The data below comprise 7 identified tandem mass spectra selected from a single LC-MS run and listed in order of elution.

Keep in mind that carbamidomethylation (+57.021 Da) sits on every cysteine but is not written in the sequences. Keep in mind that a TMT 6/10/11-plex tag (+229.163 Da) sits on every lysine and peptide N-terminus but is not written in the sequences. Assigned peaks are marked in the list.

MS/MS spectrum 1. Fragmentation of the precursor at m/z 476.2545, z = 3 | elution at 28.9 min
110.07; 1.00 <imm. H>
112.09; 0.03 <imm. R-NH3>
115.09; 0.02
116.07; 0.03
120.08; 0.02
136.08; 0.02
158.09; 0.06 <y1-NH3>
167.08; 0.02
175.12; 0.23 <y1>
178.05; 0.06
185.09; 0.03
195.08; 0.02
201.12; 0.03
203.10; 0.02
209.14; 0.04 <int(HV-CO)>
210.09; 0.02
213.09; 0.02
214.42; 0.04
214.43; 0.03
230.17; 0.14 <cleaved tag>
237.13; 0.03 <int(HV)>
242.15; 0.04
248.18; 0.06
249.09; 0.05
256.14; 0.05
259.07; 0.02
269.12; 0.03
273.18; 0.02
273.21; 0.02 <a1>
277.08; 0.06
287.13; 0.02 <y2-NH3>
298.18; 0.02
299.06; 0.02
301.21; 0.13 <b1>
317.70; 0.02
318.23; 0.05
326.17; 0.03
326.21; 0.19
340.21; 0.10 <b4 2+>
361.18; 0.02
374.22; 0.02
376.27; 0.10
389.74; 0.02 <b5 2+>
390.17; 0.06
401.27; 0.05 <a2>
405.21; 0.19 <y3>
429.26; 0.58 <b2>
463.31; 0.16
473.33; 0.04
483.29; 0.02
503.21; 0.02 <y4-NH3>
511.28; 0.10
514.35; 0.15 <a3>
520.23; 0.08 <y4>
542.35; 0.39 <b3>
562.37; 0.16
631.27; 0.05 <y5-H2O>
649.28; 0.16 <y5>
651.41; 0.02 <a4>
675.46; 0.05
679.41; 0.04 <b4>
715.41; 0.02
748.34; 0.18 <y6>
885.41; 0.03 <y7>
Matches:
#1 AQIHVEDTER - 0.99
Bonds covered: 8 of 9 | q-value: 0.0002

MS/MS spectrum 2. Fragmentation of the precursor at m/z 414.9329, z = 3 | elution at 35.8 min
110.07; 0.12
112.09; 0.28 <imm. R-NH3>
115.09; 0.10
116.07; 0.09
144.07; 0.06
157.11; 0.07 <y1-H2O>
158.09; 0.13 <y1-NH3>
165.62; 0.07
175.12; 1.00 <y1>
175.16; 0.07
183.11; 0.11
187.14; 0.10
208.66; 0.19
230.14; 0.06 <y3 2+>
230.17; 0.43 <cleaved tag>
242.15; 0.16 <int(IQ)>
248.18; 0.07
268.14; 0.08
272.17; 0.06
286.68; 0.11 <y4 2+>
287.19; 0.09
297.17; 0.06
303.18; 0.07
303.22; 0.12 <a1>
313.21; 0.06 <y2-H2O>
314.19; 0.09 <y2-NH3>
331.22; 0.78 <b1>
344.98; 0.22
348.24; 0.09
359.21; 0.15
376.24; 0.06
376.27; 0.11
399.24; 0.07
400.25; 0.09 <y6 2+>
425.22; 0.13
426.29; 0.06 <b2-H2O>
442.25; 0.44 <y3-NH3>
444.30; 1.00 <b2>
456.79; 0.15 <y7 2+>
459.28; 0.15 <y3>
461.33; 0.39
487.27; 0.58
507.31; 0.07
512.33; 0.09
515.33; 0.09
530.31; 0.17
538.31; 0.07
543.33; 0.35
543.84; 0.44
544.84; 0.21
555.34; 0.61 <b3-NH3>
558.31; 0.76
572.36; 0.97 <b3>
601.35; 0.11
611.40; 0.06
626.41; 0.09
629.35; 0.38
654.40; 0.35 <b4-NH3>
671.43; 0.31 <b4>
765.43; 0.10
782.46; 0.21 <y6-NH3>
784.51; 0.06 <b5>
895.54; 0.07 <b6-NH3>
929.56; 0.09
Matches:
#1 TIQVLQRR - 0.99
Bonds covered: 6 of 7 | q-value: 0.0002

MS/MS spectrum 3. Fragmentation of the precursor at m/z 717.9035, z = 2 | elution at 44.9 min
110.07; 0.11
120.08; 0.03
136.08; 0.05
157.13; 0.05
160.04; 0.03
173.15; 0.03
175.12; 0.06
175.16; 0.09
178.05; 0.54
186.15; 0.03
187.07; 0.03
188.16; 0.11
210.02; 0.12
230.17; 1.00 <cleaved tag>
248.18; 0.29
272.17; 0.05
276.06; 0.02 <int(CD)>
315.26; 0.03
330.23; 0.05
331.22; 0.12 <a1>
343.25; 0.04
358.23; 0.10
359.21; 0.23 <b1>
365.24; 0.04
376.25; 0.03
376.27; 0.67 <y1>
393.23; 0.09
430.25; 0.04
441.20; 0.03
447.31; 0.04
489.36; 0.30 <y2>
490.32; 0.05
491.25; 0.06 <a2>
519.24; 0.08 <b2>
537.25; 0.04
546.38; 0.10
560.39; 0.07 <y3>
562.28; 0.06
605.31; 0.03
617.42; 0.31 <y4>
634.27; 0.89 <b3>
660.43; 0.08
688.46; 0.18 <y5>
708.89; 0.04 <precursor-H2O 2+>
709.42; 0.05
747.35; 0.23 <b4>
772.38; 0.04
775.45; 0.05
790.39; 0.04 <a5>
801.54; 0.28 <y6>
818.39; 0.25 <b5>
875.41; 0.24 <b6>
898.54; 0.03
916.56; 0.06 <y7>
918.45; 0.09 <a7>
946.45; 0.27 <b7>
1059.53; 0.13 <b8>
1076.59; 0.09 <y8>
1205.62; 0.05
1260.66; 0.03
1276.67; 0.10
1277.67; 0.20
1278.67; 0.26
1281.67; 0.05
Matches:
#1 ECDLAGAIK - 0.99
Bonds covered: 8 of 8 | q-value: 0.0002

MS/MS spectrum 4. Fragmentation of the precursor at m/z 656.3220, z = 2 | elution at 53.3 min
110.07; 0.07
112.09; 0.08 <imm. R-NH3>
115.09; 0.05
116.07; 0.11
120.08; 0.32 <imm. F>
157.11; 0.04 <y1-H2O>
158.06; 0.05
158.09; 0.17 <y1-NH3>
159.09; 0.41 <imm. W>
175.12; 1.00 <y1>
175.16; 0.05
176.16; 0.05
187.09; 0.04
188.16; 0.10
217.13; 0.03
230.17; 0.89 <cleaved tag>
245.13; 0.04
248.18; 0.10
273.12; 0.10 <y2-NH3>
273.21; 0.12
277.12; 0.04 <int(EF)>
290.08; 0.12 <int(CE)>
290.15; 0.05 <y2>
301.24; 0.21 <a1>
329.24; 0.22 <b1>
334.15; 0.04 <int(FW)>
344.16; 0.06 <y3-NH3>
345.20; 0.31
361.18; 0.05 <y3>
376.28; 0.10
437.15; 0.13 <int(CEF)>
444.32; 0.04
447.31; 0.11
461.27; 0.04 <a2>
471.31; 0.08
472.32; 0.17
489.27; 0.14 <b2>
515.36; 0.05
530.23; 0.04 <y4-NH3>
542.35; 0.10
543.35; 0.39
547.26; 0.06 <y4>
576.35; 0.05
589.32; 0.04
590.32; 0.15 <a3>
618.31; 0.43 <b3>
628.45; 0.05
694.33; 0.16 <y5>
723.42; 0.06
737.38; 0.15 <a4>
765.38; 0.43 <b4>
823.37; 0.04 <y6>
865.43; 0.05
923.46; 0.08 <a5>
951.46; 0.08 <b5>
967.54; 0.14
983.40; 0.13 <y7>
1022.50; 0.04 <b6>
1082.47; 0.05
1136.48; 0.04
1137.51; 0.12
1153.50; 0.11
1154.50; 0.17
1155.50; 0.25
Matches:
#1 VCEFWADR - 0.99
Bonds covered: 7 of 7 | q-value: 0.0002
Looks chimeric with: DPFFEAK (2+), giving y1 376.28, y2 447.31, y3 576.35, b3 589.32, y4 723.42, b5 865.43, y6 967.54

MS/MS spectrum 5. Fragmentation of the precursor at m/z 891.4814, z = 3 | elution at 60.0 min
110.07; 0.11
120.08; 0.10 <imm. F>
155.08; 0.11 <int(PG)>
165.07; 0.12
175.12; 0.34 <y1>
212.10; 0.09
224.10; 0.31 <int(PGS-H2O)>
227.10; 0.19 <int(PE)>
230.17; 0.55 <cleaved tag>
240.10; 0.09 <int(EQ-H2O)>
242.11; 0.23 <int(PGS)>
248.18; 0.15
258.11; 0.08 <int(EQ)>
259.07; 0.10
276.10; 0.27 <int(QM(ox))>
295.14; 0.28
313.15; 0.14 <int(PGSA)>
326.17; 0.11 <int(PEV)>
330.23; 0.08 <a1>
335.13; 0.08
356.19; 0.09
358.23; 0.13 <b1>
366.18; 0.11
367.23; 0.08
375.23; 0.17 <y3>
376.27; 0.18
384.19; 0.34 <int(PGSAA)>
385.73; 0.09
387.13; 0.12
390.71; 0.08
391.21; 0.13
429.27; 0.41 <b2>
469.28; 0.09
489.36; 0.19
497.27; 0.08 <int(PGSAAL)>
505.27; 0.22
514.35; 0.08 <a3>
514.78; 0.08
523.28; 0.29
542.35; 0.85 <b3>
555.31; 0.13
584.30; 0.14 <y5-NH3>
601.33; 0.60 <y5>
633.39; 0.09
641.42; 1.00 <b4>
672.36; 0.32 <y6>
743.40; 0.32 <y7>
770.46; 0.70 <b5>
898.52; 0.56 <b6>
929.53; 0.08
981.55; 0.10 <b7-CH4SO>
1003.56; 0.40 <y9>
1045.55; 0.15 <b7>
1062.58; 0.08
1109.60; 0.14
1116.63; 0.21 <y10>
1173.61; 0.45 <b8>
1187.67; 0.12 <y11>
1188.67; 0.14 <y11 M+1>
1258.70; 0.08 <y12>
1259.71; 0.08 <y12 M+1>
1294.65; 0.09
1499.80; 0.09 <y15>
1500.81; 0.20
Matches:
#1 QALVEQM(ox)QPGSAALIFAAPEVTR - 0.99
Bonds covered: 17 of 22 | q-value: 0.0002

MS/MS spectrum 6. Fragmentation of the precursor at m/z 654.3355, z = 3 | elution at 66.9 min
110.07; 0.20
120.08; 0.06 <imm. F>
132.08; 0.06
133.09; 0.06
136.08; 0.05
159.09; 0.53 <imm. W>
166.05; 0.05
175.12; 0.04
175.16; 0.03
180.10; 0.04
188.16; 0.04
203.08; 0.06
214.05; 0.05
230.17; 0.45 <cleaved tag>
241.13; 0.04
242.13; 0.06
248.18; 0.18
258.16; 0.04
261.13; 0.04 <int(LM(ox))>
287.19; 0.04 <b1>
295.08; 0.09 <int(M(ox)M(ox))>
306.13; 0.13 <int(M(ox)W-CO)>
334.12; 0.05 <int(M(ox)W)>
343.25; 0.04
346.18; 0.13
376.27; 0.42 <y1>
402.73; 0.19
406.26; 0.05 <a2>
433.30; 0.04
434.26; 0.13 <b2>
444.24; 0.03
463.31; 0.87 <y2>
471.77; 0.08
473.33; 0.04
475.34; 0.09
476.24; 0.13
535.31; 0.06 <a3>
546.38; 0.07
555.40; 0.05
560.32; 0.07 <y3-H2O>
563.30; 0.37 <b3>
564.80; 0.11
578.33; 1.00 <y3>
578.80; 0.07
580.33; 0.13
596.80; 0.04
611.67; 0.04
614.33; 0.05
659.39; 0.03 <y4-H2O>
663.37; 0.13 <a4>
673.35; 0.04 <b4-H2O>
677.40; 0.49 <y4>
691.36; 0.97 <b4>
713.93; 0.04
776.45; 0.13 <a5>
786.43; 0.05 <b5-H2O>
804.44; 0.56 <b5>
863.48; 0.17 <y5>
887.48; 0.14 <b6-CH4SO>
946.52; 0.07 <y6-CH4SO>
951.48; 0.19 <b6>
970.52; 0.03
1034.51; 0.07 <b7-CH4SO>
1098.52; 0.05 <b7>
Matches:
#1 GFEQLM(ox)M(ox)WVDSK - 0.99
Bonds covered: 11 of 11 | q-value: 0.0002

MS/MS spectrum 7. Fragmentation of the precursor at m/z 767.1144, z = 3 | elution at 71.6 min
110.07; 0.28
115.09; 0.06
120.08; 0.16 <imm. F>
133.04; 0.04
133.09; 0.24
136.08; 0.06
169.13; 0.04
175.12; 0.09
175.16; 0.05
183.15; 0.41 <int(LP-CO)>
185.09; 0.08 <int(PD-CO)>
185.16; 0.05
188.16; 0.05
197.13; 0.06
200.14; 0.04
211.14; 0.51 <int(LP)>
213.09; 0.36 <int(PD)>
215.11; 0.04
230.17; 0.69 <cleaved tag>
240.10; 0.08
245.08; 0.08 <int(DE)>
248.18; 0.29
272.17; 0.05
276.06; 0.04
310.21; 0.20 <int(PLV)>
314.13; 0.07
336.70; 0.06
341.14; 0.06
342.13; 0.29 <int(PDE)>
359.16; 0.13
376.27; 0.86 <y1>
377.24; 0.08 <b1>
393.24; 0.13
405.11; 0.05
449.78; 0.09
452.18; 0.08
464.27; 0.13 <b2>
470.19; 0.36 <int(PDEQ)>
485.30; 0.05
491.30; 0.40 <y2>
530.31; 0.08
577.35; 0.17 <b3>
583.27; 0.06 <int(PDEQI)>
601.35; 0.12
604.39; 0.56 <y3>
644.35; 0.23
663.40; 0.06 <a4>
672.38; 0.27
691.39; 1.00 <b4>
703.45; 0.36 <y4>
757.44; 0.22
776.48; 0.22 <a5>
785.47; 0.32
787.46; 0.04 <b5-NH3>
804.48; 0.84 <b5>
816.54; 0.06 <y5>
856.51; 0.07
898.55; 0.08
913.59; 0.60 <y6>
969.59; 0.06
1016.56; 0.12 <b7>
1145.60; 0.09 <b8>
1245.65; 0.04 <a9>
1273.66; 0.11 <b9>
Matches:
#1 FSLNLPDEQIPLVIDK - 0.99
Bonds covered: 14 of 15 | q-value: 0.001

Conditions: The proteins underwent trypsin digestion.